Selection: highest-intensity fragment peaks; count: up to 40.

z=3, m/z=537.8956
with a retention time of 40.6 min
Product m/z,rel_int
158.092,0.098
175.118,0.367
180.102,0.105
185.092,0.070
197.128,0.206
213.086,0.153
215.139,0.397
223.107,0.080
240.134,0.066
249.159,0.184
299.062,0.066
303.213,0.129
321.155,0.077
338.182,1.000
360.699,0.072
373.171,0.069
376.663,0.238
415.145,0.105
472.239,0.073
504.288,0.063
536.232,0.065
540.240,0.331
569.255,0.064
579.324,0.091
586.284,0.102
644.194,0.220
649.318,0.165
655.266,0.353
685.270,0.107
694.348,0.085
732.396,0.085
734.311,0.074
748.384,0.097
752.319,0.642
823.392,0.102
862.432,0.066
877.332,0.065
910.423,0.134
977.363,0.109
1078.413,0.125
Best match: ELPGHTGYLSC(cys)C(cam)R
Match confidence: 40%
Neutral mass: 1610.665 Da
Peak labels: y_1-NH3 158.092, y_1 175.118, a_2 215.139, y_4 644.194, y_11²⁺ 685.270, y_7 977.363, y_8 1078.413

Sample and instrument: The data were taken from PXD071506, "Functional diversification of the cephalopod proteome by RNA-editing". Species listed for the study: Homo sapiens and Doryteuthis pealeii. Enzymatic digestion was performed using trypsin. Fragmentation was carried out by HCD, with Orbitrap Exploris 480 as the instrument.